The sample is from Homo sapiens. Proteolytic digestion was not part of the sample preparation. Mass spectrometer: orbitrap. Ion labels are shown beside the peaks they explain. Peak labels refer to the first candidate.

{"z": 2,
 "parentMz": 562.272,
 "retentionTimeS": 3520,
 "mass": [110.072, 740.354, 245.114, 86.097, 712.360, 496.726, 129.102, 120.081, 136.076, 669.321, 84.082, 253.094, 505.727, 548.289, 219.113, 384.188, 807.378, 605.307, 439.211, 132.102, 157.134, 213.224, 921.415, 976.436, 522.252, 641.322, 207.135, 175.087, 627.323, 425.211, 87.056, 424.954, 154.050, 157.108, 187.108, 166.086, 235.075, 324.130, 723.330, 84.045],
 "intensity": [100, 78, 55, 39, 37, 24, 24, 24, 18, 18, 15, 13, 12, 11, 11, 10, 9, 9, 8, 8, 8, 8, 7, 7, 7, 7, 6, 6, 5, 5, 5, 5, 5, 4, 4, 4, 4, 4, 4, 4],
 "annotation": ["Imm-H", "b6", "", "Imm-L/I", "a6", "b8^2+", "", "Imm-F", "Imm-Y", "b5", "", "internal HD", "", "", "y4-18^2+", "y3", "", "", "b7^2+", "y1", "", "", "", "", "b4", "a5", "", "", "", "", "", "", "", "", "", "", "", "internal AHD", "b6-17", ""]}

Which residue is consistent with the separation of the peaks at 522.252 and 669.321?
The gap comes to 147.069. The residue that fits is phenylalanine (F), residue mass 147.068.

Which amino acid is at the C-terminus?
Leucine or isoleucine (L/I)

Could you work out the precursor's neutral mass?
The neutral mass is 1122.529 Da, from (m/z − 1.00728) × 2.

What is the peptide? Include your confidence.
RYMAFAHDL [high, 99%]